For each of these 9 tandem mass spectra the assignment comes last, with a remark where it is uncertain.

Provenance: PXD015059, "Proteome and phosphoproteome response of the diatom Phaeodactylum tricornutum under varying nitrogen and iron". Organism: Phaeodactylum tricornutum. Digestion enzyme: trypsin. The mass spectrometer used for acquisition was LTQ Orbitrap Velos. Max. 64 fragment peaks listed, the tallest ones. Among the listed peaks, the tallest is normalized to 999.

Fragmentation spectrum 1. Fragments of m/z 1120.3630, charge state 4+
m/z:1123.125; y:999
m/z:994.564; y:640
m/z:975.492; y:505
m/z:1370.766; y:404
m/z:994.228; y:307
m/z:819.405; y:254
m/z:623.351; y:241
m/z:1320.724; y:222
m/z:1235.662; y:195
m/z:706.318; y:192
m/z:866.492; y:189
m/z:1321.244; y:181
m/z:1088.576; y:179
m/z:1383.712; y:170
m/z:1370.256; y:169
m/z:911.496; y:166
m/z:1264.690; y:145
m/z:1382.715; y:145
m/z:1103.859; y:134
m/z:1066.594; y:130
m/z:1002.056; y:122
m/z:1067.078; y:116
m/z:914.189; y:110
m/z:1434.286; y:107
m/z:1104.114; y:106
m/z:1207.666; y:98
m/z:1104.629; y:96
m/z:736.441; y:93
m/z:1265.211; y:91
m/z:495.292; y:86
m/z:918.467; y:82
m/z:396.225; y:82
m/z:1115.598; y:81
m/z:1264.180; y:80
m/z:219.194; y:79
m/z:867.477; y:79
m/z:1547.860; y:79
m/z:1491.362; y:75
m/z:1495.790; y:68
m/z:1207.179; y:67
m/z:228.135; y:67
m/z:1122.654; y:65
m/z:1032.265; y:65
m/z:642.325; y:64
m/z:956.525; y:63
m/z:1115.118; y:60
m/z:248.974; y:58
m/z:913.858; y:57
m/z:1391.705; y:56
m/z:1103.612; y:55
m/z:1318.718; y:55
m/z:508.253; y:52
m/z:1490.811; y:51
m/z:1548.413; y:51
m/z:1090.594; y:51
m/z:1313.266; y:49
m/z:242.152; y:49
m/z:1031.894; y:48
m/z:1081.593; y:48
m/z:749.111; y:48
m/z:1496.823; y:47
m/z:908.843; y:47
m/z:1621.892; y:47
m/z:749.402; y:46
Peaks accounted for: 1090.59: y(10), 749.40: y(13)^2, 866.49: b(5), 1002.06: b(13)^2, 1066.59: b(14)^2, 1123.13: b(15)^2, 1207.18: b(17)^2, 1235.66: b(18)^2, 1264.18: b(19)^2, 1320.72: b(20)^2, 1370.26: b(21)^2, 1434.29: b(22)^2, 1490.81: b(23)^2, 1115.60: precursor-18^4, 495.29: internal-PAGGLV, 1264.69: b(19)^2 isotope, 1370.77: b(21)^2 isotope
Match: [+304.2054]-TFAEIPNGFAAFK[+304.2054]EIPAGGLVQLLFFIGVLESSVMR selected as M+1
Conf.: 60%
Also possible: [+304.2054]-TFAEIPNGFAAFK[+304.2054]EIPAGGLVQ[+0.9840]LLFFIGVLESSVMR 5%

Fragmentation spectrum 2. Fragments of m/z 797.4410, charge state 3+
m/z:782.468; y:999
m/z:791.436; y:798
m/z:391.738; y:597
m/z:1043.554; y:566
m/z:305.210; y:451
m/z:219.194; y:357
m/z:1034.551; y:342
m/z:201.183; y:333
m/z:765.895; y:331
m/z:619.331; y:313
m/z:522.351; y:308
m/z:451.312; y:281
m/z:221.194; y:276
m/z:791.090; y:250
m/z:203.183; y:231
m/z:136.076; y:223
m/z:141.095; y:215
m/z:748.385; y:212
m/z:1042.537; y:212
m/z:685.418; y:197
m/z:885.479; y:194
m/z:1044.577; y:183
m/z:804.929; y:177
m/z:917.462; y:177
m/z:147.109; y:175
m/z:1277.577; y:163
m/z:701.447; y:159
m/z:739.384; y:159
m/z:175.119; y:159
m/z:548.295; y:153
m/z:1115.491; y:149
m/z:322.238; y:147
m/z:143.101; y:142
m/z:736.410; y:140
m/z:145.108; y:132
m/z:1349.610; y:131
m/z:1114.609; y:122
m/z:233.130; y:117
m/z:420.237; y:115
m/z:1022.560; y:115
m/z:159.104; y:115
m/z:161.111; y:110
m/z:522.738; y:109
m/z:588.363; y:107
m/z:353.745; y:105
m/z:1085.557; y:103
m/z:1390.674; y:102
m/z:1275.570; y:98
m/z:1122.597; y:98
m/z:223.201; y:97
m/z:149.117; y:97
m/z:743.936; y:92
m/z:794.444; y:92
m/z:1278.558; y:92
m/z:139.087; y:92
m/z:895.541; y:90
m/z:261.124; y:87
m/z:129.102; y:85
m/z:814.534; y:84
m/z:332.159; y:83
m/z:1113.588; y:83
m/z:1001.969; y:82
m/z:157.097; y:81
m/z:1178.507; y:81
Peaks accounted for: 175.12: y(1), 353.75: y(3)^2, 736.41: y(10)^2, 885.48: y(13)^2, 420.24: b(1), 548.30: b(2), 619.33: b(3), 917.46: b(6), 791.09: precursor-17^3, 305.21: cleaved tag
Match: [+304.2054]-N[+0.9840]QAPSNPTGTFFDVK[+304.2054]R selected as M+2
Conf.: 35%

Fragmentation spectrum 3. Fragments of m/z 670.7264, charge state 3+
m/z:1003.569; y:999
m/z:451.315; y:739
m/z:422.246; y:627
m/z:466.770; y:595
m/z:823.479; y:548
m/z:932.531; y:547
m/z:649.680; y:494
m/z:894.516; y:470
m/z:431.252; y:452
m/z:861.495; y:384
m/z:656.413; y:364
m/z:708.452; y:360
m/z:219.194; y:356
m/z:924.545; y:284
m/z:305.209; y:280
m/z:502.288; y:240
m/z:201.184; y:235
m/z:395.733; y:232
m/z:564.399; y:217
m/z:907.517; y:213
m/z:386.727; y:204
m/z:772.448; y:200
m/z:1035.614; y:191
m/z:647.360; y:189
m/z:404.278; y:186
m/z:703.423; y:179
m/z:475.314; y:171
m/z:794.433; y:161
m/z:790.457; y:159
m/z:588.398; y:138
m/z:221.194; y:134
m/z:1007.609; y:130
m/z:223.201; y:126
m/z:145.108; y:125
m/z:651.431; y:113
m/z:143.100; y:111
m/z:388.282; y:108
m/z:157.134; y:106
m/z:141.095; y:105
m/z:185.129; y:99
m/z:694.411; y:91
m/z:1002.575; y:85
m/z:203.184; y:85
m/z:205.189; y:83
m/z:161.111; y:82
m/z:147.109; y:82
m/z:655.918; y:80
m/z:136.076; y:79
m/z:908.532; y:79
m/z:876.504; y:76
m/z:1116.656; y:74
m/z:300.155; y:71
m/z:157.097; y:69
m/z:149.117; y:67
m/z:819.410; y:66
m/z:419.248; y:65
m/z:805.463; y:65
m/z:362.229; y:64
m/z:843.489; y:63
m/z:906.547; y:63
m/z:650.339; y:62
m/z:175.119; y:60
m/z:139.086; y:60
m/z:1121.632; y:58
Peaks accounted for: 451.32: y(1), 564.40: y(2), 651.43: y(3), 708.45: y(4), 823.48: y(5), 894.52: y(6), 404.28: b(1), 475.31: b(2), 588.40: b(3), 703.42: b(4), 790.46: b(5), 861.50: b(6), 932.53: b(7), 1003.57: b(8), 1116.66: b(9), 805.46: y(5)-18, 876.50: y(6)-18, 772.45: b(5)-18, 843.49: b(6)-18, 157.13: internal-AI-28, 185.13: internal-AI, 300.16: internal-AID, 305.21: cleaved tag
Match: [+304.2054]-VAIDSAAALAN[+0.9840]GSLK[+304.2054]
Conf.: 99%

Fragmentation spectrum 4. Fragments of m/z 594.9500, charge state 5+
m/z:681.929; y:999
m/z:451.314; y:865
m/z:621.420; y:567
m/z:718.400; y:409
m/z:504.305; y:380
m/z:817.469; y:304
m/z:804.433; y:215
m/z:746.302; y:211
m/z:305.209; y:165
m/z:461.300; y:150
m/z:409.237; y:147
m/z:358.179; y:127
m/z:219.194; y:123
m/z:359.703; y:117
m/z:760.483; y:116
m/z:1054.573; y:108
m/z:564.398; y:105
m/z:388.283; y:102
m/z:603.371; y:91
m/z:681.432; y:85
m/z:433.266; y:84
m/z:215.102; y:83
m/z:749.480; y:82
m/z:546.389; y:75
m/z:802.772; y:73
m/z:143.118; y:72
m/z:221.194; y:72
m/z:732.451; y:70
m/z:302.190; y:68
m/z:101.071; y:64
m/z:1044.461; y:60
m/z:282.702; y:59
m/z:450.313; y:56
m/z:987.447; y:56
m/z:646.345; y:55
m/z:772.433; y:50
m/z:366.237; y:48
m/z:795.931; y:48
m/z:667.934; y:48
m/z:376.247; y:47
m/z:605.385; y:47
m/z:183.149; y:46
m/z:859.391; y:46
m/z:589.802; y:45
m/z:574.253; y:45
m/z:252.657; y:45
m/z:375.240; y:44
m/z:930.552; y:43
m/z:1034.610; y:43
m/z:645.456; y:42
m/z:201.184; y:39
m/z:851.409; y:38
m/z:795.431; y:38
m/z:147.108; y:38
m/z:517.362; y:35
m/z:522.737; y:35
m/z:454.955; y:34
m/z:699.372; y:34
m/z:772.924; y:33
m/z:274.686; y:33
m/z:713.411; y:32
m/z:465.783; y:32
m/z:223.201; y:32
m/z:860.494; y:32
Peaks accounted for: 451.31: y(1), 564.40: y(2), 282.70: y(2)^2, 621.42: y(3), 749.48: y(4), 375.24: y(4)^2, 1034.61: y(7), 804.43: y(12)^2, 376.25: b(1), 433.27: b(2), 504.31: b(3), 603.37: b(4), 718.40: b(5), 817.47: b(6), 930.55: b(7), 681.93: b(8)^2, 1054.57: b(15)^2, 546.39: y(2)-18, 732.45: y(4)-17, 772.43: y(12)-64^2, 795.43: y(12)-18^2, 215.10: internal-VD, 358.18: internal-PIM[+15.9949], 574.25: internal-PIM[+15.9949]SE, 645.46: internal-VIK[+304.2054], 760.48: internal-DVIK[+304.2054], 101.07: Imm-Q, 305.21: cleaved tag, 795.93: y(12)-18^2 isotope
Match: [+304.2054]-AGAVDVIK[+304.2054]PIM[+15.9949]SEGDLQGLK[+304.2054] selected as M+1
Conf.: 95%

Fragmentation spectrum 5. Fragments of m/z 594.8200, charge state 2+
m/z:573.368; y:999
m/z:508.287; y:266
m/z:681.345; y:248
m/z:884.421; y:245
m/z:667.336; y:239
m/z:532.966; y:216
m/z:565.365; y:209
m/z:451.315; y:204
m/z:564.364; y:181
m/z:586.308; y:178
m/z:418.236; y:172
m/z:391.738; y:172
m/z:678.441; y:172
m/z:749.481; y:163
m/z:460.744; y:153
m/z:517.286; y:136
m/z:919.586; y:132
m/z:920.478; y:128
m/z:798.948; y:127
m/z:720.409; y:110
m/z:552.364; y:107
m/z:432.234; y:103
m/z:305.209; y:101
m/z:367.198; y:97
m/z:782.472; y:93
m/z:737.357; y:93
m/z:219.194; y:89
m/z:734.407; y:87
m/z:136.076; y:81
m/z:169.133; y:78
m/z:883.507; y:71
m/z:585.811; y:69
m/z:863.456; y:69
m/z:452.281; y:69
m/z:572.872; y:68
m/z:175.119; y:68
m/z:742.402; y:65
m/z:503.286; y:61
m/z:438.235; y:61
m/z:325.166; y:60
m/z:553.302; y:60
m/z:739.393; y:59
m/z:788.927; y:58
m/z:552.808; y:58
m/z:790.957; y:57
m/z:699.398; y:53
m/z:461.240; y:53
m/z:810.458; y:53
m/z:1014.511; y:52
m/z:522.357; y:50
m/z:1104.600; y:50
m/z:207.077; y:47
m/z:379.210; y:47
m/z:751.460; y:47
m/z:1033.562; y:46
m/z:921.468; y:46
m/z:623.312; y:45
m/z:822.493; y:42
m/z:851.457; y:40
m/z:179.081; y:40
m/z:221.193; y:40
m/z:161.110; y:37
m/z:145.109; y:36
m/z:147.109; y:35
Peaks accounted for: 175.12: y(1), 508.29: y(4), 623.31: y(5), 737.36: y(6), 452.28: b(1), 681.35: b(3), 851.46: b(5), 1014.51: b(6), 585.81: precursor-18^2, 586.31: precursor-17^2, 136.08: Imm-Y
Match: [+304.2054]-FNN[+0.9840]GLYR
Conf.: 98%

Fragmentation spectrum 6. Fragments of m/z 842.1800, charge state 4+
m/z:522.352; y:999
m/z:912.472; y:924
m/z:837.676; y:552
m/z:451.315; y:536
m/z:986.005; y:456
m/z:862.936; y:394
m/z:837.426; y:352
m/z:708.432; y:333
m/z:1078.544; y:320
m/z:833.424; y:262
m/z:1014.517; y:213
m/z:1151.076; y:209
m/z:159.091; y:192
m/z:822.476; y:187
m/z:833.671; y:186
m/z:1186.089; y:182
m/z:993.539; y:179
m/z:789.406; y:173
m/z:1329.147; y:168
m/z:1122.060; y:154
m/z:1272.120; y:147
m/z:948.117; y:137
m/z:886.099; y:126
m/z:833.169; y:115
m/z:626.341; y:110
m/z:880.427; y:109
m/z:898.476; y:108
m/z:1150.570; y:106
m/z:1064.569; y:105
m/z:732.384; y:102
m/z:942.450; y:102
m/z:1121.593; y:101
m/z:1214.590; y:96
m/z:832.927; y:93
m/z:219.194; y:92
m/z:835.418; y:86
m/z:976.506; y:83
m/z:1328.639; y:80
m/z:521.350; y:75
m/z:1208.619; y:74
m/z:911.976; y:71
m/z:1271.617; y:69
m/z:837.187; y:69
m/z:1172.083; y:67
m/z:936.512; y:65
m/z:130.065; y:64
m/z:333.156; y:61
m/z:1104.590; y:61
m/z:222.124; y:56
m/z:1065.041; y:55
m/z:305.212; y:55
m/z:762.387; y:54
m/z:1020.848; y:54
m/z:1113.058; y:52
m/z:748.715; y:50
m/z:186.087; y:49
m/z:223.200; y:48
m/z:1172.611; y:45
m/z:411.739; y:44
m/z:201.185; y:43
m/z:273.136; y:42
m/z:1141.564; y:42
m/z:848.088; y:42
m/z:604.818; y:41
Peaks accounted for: 451.32: y(1), 522.35: y(2), 708.43: y(3), 822.48: y(4), 411.74: y(4)^2, 936.51: y(5), 993.54: y(6), 1064.57: y(7), 1121.59: y(8), 1208.62: y(9), 604.82: y(9)^2, 835.42: b(6), 626.34: b(9)^2, 732.38: b(11)^2, 789.41: b(12)^2, 862.94: b(13)^2, 912.47: b(14)^2, 986.01: b(15)^2, 1014.52: b(16)^2, 1078.54: b(17)^2, 1122.06: b(18)^2, 1150.57: b(19)^2, 1186.09: b(20)^2, 1214.59: b(21)^2, 1271.62: b(22)^2, 1328.64: b(23)^2, 976.51: y(6)-17, 762.39: y(12)-17^2, 1113.06: b(18)-18^2, 1141.56: b(19)-18^2, 837.19: precursor-18^4, 837.43: precursor-17^4, 186.09: internal-GQ, 333.16: internal-FGQ, 159.09: Imm-W, 305.21: cleaved tag, 837.68: precursor-17^4 isotope, 1151.08: b(19)^2 isotope, 1272.12: b(22)^2 isotope, 1329.15: b(23)^2 isotope
Match: [+304.2054]-GGPFGDLFRPDNFVFGQSGAGNNWAK[+304.2054] selected as M+2
Conf.: 99%

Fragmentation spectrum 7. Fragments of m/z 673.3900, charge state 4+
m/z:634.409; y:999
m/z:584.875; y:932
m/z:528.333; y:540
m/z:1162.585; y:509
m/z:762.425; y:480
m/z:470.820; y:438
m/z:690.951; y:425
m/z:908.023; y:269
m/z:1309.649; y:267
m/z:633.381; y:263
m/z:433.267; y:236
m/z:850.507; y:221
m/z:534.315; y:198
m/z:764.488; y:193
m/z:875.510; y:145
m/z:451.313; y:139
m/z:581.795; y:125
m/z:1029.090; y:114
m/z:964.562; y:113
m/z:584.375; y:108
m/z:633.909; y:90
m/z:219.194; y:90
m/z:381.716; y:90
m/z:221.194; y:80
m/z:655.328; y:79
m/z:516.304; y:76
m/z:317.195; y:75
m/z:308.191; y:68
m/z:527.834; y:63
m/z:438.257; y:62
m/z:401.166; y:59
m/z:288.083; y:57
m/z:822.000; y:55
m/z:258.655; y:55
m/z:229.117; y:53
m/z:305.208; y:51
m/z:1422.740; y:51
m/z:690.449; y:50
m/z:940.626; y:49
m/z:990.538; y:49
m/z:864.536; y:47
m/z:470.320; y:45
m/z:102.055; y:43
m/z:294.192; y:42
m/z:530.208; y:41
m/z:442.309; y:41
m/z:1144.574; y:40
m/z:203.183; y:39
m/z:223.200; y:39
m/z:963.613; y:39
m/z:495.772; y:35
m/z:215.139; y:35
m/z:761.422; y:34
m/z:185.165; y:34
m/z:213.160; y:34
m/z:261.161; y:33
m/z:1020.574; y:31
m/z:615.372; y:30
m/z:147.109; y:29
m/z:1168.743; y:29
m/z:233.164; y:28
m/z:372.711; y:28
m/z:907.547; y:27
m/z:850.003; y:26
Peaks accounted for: 451.31: y(1), 442.31: y(2)^2, 940.63: y(3), 470.82: y(3)^2, 528.33: y(4)^2, 1168.74: y(5), 584.88: y(5)^2, 634.41: y(6)^2, 690.95: y(7)^2, 764.49: y(8)^2, 822.00: y(9)^2, 850.51: y(10)^2, 908.02: y(11)^2, 964.56: y(12)^2, 1029.09: y(13)^2, 433.27: b(1), 534.32: b(2), 633.38: b(3), 762.43: b(4), 875.51: b(5), 990.54: b(6), 1162.59: b(8), 1309.65: b(9), 1422.74: b(10), 1020.57: y(13)-17^2, 516.30: b(2)-18, 615.37: b(3)-18, 1144.57: b(8)-18, 185.17: internal-LV-28, 213.16: internal-LV, 229.12: internal-VE, 288.08: internal-DGD, 401.17: internal-IDGD, 102.06: Imm-E, 305.21: cleaved tag
Match: [+304.2054]-QTVEIDGDFLVLDGK[+304.2054]K[+304.2054] selected as M+1
Conf.: 99%

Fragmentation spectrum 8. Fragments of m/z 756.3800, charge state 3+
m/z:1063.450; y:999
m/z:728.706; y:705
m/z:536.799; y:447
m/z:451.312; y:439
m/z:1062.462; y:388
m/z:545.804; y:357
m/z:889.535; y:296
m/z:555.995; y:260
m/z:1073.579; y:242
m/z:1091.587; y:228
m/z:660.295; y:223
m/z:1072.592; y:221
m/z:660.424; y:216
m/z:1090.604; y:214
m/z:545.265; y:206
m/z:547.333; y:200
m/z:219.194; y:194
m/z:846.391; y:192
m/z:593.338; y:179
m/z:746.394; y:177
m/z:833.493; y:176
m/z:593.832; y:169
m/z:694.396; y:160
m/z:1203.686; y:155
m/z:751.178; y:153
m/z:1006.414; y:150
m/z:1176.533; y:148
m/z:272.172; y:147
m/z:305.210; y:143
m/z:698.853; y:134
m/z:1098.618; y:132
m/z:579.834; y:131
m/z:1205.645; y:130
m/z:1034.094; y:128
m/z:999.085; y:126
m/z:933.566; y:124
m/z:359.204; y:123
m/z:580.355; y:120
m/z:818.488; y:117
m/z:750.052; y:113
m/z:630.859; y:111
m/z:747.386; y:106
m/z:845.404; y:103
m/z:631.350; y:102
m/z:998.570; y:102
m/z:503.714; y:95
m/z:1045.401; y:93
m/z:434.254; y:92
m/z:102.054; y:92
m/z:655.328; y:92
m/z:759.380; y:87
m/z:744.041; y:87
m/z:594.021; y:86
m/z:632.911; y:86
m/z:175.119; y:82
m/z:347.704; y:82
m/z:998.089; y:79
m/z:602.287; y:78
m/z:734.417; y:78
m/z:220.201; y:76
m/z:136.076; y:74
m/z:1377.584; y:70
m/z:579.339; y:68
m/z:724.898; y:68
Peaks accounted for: 175.12: y(1), 272.17: y(2), 359.20: y(3), 545.27: y(5), 660.30: y(6), 846.39: y(8), 1006.41: y(9), 503.71: y(9)^2, 1063.45: y(10), 1176.53: y(11), 1377.58: y(13), 434.25: b(1), 547.33: b(2), 660.42: b(3), 818.49: b(5), 889.54: b(6), 1090.60: b(8), 1203.69: b(9), 1072.59: b(8)-18, 1073.58: b(8)-17, 750.05: precursor-18^3, 102.05: Imm-E, 305.21: cleaved tag
Match: [+304.2054]-EILGTANSIGC[+57.0215]SVN[+0.9840]GESPR selected as M+1
Conf.: 90%

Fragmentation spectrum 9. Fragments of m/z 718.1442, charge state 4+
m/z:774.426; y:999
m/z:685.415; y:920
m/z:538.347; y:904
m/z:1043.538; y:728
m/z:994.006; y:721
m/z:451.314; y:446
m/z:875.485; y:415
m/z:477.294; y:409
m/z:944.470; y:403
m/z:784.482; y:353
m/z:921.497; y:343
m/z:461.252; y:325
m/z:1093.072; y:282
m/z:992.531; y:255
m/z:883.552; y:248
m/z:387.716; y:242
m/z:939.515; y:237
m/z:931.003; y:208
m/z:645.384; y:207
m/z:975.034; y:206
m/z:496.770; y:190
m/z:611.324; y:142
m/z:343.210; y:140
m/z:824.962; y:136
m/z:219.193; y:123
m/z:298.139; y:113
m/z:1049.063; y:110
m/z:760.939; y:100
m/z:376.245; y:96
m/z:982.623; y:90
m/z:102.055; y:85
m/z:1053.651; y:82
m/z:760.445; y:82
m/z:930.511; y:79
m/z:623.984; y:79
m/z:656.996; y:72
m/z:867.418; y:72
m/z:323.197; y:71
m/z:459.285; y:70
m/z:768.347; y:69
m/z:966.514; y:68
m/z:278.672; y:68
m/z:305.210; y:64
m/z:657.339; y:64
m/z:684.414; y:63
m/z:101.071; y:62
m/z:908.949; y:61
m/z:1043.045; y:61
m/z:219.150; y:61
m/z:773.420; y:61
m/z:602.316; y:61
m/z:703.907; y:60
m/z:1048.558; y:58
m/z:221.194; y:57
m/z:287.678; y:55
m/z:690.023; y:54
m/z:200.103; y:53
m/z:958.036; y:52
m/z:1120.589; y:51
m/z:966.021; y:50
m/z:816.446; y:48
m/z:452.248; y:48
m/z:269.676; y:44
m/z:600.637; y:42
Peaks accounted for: 451.31: y(1), 538.35: y(2), 269.68: y(2)^2, 685.42: y(3), 343.21: y(3)^2, 784.48: y(4), 883.55: y(5), 982.62: y(6), 1053.65: y(7), 703.91: y(10)^2, 760.45: y(11)^2, 824.96: y(12)^2, 875.49: y(13)^2, 939.52: y(14)^2, 975.03: y(15)^2, 1048.56: y(16)^2, 376.25: b(1), 477.29: b(2), 645.38: b(4), 774.43: b(5), 921.50: b(6), 992.53: b(7), 1120.59: b(8), 908.95: b(14)^2, 944.47: b(15)^2, 994.01: b(16)^2, 1043.54: b(17)^2, 1093.07: b(18)^2, 816.45: y(12)-17^2, 930.51: y(14)-18^2, 931.00: y(14)-17^2, 966.02: y(15)-18^2, 966.51: y(15)-17^2, 459.29: b(2)-18, 200.10: internal-AQ, 298.14: internal-PAE, 101.07: Imm-Q, 102.06: Imm-E, 305.21: cleaved tag, 1049.06: y(16)^2 isotope
Match: [+304.2054]-ATPAEFAQTEIDTHAVVVFSK[+304.2054]
Conf.: 99%